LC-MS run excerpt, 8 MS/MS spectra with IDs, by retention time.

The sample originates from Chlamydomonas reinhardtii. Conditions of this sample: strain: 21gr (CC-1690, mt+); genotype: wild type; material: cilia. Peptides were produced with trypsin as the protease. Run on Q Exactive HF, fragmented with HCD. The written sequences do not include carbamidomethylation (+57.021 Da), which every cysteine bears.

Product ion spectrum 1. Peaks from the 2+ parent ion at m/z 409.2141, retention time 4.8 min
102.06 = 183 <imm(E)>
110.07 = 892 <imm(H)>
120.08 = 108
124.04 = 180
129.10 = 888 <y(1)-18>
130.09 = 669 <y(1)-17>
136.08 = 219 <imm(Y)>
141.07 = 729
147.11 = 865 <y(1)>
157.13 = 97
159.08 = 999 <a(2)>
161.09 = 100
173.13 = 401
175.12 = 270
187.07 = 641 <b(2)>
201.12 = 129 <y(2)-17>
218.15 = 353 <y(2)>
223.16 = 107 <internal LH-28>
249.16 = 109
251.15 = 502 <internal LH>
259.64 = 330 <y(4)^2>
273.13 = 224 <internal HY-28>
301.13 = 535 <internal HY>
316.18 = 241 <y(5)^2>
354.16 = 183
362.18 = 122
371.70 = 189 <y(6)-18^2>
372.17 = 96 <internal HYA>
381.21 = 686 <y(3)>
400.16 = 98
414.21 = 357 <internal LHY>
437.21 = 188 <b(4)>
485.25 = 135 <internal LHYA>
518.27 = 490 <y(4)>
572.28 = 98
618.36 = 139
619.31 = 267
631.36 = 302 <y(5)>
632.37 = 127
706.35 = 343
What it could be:
#1 GELHYAK - 0.99
Molecular formula: C37H56N10O11
Precursor error: +0.8 ppm
Intensity explained: 75%
Neutral mass: 816.414 Da

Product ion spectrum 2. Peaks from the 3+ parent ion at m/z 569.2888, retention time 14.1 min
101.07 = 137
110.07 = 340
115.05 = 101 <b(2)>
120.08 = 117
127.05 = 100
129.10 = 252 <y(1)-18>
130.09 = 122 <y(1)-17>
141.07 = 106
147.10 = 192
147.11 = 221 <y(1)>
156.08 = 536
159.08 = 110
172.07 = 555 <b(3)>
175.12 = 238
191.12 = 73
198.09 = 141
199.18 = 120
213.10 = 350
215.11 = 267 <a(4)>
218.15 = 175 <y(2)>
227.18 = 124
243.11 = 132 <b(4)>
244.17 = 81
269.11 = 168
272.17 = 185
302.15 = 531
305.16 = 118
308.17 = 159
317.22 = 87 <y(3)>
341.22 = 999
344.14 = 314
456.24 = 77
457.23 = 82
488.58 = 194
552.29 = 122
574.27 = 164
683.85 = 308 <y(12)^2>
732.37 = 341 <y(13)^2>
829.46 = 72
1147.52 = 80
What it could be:
#1 GGGAPPERPPTNEEVAK - 0.90
Molecular formula: C72H116N22O26
Precursor error: +0.9 ppm
Intensity explained: 30%
Neutral mass: 1704.845 Da

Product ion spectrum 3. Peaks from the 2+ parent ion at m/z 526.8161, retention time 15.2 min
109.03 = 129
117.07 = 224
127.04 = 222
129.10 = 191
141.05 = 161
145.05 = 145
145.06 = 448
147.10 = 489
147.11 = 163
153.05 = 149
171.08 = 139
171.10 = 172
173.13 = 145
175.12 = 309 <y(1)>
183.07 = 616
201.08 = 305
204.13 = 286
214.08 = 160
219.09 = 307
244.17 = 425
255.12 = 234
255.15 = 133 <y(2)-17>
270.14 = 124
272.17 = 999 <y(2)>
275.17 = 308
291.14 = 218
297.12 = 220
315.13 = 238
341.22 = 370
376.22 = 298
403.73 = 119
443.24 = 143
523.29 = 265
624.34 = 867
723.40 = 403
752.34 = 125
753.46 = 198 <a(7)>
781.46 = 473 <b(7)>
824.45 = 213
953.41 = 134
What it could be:
#1 RSPVVIEPR - 0.90
Molecular formula: C46H81N15O13
Precursor error: +3.6 ppm
Intensity explained: 19%
Neutral mass: 1051.618 Da

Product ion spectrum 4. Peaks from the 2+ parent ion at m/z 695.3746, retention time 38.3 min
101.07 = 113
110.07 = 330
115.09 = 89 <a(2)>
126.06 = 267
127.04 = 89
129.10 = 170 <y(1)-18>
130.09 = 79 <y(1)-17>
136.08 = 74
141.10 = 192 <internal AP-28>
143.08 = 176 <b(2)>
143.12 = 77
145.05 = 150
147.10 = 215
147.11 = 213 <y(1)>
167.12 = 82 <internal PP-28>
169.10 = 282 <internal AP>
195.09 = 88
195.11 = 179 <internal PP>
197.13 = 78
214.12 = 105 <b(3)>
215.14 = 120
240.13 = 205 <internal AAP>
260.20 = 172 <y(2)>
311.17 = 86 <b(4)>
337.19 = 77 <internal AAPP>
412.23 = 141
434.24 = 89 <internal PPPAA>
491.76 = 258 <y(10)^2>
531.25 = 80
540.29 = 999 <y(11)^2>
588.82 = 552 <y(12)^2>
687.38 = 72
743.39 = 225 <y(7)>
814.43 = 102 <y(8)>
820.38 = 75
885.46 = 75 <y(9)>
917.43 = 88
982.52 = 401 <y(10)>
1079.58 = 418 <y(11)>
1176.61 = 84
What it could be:
#1 AAAPPPAAPAEGEIK - 0.99
Molecular formula: C62H100N16O20
Precursor error: +3.4 ppm
Intensity explained: 71%
Neutral mass: 1388.735 Da

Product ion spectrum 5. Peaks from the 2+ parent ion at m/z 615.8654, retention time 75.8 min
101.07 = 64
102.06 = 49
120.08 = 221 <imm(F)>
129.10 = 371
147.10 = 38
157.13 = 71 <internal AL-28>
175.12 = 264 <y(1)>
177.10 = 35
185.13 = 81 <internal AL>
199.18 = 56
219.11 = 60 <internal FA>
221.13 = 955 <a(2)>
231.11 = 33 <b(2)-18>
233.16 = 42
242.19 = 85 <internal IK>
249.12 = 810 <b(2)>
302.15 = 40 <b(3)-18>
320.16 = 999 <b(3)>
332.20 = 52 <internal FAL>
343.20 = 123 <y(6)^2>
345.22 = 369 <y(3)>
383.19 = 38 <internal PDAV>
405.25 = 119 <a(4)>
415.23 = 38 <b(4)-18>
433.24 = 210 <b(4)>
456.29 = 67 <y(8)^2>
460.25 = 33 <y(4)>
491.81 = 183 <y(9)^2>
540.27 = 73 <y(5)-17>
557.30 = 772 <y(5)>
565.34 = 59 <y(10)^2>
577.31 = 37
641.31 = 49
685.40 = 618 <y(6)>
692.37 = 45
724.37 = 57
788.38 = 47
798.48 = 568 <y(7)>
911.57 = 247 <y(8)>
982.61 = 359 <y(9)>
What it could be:
#1 TFALIKPDAVR - 0.99
Molecular formula: C57H95N15O15
Precursor error: +2.5 ppm
Intensity explained: 89%
Neutral mass: 1229.716 Da

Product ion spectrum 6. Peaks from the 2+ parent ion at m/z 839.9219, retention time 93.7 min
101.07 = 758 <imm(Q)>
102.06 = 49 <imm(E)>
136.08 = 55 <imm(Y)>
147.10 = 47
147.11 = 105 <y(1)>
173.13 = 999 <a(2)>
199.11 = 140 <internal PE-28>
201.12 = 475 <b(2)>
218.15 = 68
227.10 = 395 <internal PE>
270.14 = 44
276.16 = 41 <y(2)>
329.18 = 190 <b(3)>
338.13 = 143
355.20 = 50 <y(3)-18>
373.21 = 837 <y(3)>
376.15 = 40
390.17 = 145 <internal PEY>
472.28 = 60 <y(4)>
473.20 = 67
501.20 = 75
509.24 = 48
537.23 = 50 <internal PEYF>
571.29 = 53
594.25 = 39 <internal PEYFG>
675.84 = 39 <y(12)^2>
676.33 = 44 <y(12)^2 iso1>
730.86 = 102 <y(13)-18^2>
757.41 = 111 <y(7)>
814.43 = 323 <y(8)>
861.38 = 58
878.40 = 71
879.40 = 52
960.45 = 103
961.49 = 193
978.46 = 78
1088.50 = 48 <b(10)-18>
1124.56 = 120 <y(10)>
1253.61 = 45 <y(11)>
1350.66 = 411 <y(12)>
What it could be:
#1 SIQPEYFGPSTVPEK - 0.99
Molecular formula: C77H115N17O25
Precursor error: +2.5 ppm
Intensity explained: 83%
Neutral mass: 1677.829 Da

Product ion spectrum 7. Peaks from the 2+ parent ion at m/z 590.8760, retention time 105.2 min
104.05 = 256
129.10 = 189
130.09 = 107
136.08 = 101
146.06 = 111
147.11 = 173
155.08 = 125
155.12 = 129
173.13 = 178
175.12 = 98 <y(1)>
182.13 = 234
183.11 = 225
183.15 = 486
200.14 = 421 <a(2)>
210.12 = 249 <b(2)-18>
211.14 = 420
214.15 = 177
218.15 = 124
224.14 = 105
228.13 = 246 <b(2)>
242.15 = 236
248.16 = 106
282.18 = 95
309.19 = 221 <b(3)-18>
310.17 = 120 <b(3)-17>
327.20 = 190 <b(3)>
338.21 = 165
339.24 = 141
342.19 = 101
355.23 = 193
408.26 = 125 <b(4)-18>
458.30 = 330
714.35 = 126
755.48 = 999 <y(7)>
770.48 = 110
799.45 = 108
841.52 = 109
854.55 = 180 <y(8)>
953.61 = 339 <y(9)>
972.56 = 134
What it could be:
#1 QVVVPATVVLR - 0.90
Molecular formula: C54H97N15O14
Precursor error: +3.0 ppm
Intensity explained: 38%
Neutral mass: 1179.737 Da

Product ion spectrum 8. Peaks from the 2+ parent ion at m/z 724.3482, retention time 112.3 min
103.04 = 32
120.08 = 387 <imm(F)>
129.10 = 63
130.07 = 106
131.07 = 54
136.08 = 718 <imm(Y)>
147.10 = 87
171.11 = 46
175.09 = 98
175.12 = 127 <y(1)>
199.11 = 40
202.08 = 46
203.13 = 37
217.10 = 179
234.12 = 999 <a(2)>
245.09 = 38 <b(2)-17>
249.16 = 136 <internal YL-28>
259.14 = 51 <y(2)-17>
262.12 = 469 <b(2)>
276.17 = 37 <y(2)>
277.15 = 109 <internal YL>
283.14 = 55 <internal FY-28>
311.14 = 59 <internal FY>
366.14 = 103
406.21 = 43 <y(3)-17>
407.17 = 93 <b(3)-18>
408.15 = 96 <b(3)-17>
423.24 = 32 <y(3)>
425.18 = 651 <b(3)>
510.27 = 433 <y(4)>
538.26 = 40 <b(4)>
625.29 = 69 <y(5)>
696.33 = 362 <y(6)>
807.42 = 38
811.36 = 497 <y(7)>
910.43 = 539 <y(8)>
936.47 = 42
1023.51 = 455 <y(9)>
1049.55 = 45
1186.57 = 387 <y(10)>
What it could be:
#1 NFYLVDADSFTR - 0.99
Molecular formula: C66H94N16O21
Precursor error: +2.7 ppm
Intensity explained: 87%
Neutral mass: 1446.682 Da